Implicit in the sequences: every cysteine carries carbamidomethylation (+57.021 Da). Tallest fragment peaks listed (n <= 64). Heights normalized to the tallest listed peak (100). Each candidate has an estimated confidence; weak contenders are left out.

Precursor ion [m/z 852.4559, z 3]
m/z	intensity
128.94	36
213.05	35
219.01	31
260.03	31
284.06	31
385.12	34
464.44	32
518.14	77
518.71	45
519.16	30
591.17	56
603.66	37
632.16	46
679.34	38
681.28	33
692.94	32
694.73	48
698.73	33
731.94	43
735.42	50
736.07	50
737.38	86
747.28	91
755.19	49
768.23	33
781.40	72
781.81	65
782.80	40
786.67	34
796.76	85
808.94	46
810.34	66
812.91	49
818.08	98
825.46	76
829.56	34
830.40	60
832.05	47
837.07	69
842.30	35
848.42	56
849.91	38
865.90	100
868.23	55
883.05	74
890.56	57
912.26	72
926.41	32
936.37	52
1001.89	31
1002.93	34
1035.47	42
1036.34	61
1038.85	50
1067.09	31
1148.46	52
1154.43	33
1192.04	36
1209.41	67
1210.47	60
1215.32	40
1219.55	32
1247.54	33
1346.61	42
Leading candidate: RLASYGCQVIVVPADTPPEEILK (0.90)
Modifications: only the fixed ones; Calculated monoisotopic mass: 2554.3465 Da; Cleavages seen: 8 of 22; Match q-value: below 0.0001; Protein's organism: Trichodesmium erythraeum; Precursor neutral mass: 2554.346 Da; Order not fixed by the main ion series: R1-Y5, G6-Q8, I10-V11, P13-D15, P17-I21, L22-K23
Annotation:
| m/z | ion |
|---|---|
| 128.94 | a_1 or y_1-H2O |
| 260.03 | y_2 |
| 518.14 | b_9++ |
| 591.17 | b_5 |
| 810.34 | y_15++ |
| 825.46 | y_7 |
| 865.90 | b_16++ |
| 926.41 | y_8 |
| 936.37 | b_8 |
| 1035.47 | b_9 |
| 1148.46 | b_10 or b_21++ |
| 1247.54 | b_11 |
| 1346.61 | b_12 |

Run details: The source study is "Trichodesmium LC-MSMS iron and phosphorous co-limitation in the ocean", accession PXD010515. Taxonomy: Trichodesmium erythraeum IMS101. Sample details: strain: IMS101. The peptides result from digestion with trypsin. Instrument of acquisition: Orbitrap Fusion. The fragment scans are low resolution (about ±0.5 m/z).